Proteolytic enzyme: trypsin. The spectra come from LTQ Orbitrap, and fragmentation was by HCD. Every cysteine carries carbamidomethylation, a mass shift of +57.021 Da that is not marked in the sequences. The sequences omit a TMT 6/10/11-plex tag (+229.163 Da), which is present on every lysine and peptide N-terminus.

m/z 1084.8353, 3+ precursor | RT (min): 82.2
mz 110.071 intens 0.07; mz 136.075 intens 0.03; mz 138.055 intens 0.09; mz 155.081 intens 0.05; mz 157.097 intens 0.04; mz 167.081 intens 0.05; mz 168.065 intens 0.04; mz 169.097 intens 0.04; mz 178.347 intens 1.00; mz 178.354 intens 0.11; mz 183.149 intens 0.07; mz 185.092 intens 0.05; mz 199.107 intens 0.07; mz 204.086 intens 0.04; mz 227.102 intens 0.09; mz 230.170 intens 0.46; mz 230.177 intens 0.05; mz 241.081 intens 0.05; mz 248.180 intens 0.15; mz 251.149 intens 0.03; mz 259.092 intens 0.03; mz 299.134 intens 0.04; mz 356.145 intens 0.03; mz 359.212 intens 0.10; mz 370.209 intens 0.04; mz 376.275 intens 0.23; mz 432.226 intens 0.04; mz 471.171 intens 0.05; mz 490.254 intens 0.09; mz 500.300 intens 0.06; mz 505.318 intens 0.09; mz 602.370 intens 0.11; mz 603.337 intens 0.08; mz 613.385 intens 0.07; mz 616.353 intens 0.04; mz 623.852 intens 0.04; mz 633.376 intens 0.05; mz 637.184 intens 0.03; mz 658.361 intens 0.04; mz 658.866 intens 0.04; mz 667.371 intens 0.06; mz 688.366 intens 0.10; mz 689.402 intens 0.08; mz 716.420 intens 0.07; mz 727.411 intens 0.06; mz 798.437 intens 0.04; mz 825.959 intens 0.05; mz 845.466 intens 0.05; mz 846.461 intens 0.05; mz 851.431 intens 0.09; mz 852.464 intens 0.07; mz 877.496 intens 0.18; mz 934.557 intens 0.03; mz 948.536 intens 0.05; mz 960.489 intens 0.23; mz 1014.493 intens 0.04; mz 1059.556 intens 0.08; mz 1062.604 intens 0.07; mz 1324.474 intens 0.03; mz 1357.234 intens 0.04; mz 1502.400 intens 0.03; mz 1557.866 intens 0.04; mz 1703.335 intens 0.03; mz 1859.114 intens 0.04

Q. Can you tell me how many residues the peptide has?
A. Peptide length = 24 residues.

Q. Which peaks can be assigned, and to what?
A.
376.28: y1
505.32: y2
633.38: y3
877.50: y5
948.54: y6
359.21: b1
490.25: b2
603.34: b3
716.42: b4
845.47: b5
960.49: b6
1059.56: b7
616.35: y3-NH3
356.15: internal EEP
471.17: internal PEED
230.17: whole tag

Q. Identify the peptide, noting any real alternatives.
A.
- EMLLEDVGSEEEPEEDDEAPFQEK [confident, 99%]

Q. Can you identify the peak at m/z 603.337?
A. m/z 603.337 = b3; the first 3 residues (EML), charge 1+.

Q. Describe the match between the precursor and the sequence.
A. The calculated value is m/z 1084.8392, and the resulting error is -3.6 ppm.

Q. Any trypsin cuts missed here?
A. There are none.